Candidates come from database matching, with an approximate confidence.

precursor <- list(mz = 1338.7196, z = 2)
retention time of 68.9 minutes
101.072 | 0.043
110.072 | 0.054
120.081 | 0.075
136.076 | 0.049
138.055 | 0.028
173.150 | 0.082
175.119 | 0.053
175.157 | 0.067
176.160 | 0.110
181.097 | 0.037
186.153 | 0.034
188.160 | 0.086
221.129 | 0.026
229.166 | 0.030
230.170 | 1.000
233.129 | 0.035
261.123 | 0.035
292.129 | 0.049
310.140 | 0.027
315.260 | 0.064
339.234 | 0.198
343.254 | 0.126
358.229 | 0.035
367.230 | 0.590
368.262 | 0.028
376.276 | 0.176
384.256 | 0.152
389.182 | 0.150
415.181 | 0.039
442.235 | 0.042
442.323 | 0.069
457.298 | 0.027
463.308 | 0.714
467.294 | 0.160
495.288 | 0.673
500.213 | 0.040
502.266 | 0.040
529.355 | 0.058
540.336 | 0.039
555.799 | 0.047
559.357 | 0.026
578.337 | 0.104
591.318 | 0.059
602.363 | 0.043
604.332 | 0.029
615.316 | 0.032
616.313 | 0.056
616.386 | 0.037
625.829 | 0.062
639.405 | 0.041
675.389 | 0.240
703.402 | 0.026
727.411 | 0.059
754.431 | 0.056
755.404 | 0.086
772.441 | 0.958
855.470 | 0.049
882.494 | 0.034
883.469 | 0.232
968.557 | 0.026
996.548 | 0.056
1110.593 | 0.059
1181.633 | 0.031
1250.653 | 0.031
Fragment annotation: y1 = 376.276, y2 = 463.308, y3 = 578.337, y4 = 675.389, y5 = 772.441, b1 = 367.230, b2 = 495.288, b4 = 755.404, b5 = 883.469, b6 = 996.548, b7 = 1110.593, b8 = 1181.633, y5-H2O = 754.431, y6-H2O = 882.494, b9-H2O = 1250.653, b9-H2O²⁺ = 625.829, a1 = 339.234, a2 = 467.294, a4 = 727.411, a5 = 855.470, a6 = 968.557, PY-CO internal = 233.129, PY internal = 261.123, YQ internal = 292.129, PPD internal = 310.140, QPY internal = 389.182, PYQL internal = 502.266, PYQLN internal = 616.313, imm. Q = 101.072, imm. H = 110.072, imm. F = 120.081, imm. Y = 136.076, whole tag = 230.170
Candidate sequences:
1. (+229.16)-HQPYQLNASLFTFQPPDSK(+229.16) 0.99
Formula: C118[13C]8H188N28[15N]2O34
Theoretical neutral mass: 2675.4113 Da
Precursor mass error: +5.0 ppm
Matched intensity: 79%
Bonds covered: 12 of 18
Protein: Synaptopodin-2 (Synpo2, Q91YE8)
Location: 960-978
Protein's organism: Mus musculus
Precursor neutral mass: 2675.425 Da

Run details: The biological material was derived from Mus musculus. Conditions of this sample: material: skeletal muscle. Peptides were generated by digestion with trypsin. Mass spectrometer used: Q Exactive HF.